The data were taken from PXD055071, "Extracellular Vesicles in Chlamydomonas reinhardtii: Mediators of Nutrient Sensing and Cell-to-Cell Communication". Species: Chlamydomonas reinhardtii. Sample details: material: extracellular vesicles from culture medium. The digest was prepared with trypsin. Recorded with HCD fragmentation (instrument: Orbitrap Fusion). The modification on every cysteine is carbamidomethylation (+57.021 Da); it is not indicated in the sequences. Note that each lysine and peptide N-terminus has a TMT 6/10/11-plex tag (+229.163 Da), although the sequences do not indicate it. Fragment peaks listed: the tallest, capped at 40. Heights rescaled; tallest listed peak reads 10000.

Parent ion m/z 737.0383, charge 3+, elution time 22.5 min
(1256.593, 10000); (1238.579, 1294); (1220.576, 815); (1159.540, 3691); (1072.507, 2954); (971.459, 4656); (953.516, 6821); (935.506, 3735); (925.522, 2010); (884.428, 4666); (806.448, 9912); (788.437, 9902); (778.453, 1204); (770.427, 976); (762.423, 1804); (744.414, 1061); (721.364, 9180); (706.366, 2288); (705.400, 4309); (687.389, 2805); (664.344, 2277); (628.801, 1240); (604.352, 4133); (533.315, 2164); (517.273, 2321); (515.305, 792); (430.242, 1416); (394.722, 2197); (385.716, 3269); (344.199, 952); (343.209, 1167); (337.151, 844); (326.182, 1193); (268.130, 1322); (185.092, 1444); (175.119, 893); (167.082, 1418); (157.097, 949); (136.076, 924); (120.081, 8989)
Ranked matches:
1. TTTATTFPSTSYGFSSPAR (very high)
Formula: C95[13C]4H150N23[15N]O33; Theoretical neutral mass: 2208.0902 Da; Precursor error: +1.3 ppm; Backbone bonds with an ion: 15 of 18; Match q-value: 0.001; Protein: Uncharacterized protein (CHLRE_17g712900v5, A8JDF0); Protein positions: 51-69; Organism: Chlamydomonas reinhardtii; Order not shown by the fragments: T1-T3, P17-A18
Peaks accounted for: {"1256.59": "y12", "806.45": "b6", "788.44": "b6-H2O", "721.36": "y7", "120.08": "imm. F", "953.52": "b7", "884.43": "y8", "971.46": "y9", "705.40": "b5", "604.35": "b4", "935.51": "b7-H2O", "1159.54": "y11", "1072.51": "y10", "687.39": "b5-H2O", "517.27": "y5", "664.34": "y6", "533.32": "b3", "925.52": "a7", "185.09": "int. PS", "167.08": "int. PS-H2O", "430.24": "y4", "1238.58": "y12-H2O", "628.80": "y12++", "778.45": "a6", "326.18": "y3-NH3", "343.21": "y3", "157.10": "int. PS-CO", "136.08": "imm. Y", "175.12": "y1", "515.31": "b3-H2O"}